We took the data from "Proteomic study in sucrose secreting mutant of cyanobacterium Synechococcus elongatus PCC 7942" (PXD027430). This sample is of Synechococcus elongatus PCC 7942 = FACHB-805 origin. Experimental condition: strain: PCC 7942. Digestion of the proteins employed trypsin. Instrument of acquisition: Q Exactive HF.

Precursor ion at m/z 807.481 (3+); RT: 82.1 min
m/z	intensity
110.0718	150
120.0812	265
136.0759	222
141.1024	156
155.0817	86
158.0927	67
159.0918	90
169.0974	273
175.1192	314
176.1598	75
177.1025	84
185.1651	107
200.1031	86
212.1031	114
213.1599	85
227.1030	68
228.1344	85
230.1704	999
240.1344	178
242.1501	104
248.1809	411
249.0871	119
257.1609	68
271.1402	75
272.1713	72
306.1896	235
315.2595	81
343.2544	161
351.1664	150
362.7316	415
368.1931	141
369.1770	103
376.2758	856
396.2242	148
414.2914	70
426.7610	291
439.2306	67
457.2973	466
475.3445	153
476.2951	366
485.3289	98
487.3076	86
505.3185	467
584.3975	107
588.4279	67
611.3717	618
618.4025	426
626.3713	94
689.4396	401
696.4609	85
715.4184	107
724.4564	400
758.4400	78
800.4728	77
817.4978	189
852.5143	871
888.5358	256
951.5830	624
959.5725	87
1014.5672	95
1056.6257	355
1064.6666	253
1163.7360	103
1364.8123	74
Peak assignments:
y_1 +K[TMT6plex]	376.2758
y_2 +E	505.3185
y_3 +L	618.4025
y_4 +A	689.4396
y_5 +Q	817.4978
y_6 +A	888.5358
y_7 +A	959.5725
y_8 +P	1056.6257
b_1 +[TMT6plex]-L	343.2544
b_2 +N	457.2973
b_4 +PG	611.3717
b_5 +L	724.4564
b_6 +Q	852.5143
b_7 +V	951.5830
b_8 +I	1064.6666
b_9 +V	1163.7360
b_11 +SN	1364.8123
y_2-18	487.3076
y_5-17	800.4728
a_1	315.2595
a_5	696.4609
internal-PA-28	141.1024
internal-PG	155.0817
internal-PA	169.0974
internal-VI-28	185.1651
internal-AQ	200.1031
internal-NP	212.1031
internal-VI	213.1599
internal-QV	228.1344
internal-PAA	240.1344
internal-LQ	242.1501
internal-AAQ	271.1402
internal-PAAQ	368.1931
internal-PGLQ	396.2242
internal-PAAQA	439.2306
whole tag	230.1704
Top candidate: [TMT6plex]-LNPGLQVIVSNPAAQALEK[TMT6plex] - secure, 99%
Modifications: a TMT 6/10/11-plex tag on the N-terminus and a TMT 6/10/11-plex tag on K19
Molecular formula: C103[13C]8H188N26[15N]2O31
Explained intensity: 68%
Residues the ladder does not order: P3-G4, S10-N11